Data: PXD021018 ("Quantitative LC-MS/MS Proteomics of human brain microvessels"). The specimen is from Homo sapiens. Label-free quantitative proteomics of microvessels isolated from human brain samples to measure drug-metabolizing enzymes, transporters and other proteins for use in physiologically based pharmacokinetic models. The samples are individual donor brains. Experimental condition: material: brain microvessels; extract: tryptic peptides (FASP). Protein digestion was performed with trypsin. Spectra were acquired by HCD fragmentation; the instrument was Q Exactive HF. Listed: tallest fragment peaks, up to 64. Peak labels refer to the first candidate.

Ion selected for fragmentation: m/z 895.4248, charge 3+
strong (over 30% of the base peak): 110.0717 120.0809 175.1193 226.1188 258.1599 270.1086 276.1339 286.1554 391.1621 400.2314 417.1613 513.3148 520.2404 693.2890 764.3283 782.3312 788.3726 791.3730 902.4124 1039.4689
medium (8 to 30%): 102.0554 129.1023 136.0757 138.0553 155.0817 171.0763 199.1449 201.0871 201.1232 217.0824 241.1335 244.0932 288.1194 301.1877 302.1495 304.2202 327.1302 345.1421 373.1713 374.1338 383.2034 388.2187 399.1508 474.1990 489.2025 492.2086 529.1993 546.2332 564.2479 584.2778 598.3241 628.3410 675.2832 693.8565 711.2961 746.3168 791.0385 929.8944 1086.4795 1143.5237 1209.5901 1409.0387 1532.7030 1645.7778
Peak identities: 175.1193 (y1 +R), 400.2314 (y3 +PQ), 513.3148 (y4 +I), 628.3410 (y5 +D), 788.3726 (y6 +C(+57.02)), 902.4124 (y7 +N), 1039.4689 (y8 +H), 520.2404 (y8(2+)), 1209.5901 (y10 +GL), 791.0385 (y19(3+)), 199.1449 (b2 +VV), 598.3241 (b5 +DQR), 1532.7030 (b13), 1645.7778 (b14 +L), 1086.4795 (b18(2+)), 286.1554 (y2-NH3), 383.2034 (y3-NH3), 929.8944 (y15-H2O(2+)), 226.1188 (PQ internal), 244.0932 (DQ internal), 270.1086 (ETG-H2O internal), 288.1194 (ETG internal), 102.0554 (imm. E), 110.0717 (imm. H), 136.0757 (imm. Y), 791.3730 (y19(3+) iso1)
Match: VVDQRPINYC(+57.02)ETGLHNC(+57.02)DIPQR (confident, 99%)
Theoretical neutral mass: 2683.2595 Da
Share of listed intensity explained: 52%
Bonds covered: 12 of 21
Measured neutral mass: 2683.253 Da
Stretches of unproven order: Q4-R5, P6-T12, P20-Q21